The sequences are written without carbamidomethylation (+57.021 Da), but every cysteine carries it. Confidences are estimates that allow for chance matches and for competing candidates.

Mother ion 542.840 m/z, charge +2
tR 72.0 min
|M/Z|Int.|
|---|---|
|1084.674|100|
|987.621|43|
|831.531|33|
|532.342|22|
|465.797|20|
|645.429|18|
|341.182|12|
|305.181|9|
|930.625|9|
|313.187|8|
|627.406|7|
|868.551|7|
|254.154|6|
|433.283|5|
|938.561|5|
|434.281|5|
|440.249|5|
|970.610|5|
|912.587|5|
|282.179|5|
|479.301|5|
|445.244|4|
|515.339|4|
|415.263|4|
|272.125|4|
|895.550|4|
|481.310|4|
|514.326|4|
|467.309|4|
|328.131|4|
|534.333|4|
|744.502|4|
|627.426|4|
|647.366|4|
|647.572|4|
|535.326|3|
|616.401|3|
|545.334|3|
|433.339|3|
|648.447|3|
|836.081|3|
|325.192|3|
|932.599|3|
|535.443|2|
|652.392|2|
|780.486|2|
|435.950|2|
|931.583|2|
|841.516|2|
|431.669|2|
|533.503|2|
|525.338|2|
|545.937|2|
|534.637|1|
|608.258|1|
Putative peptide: PGVSVLVKGTK (prob. 99%)
Chemical formula: C49H89N13O14
Monoisotopic mass: 1083.6652 Da
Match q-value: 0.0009
Neutral mass: 1083.665 Da
Termini: one end was not made by the enzyme
Fragment ions:
- 1084.674: prec
- 987.621: y10
- 831.531: y8
- 532.342: y5
- 465.797: y9^2
- 645.429: y6
- 341.182: b4
- 305.181: y3
- 313.187: a4
- 254.154: b3
- 433.283: y4
- 938.561: b10
- 440.249: b5
- 970.610: y10-17
- 912.587: y9-18
- 415.263: y4-18
- 514.326: y5-18
- 534.333: prec-17^2
- 744.502: y7
- 627.426: y6-18
- 535.326: b6-18
- 652.392: b7
- 780.486: b8

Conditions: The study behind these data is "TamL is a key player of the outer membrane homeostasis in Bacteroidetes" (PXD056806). Biological source: Flavobacterium johnsoniae. The sample: medium: CYE medium. Digestion of the proteins employed trypsin. For these measurements the instrument was timsTOF Pro.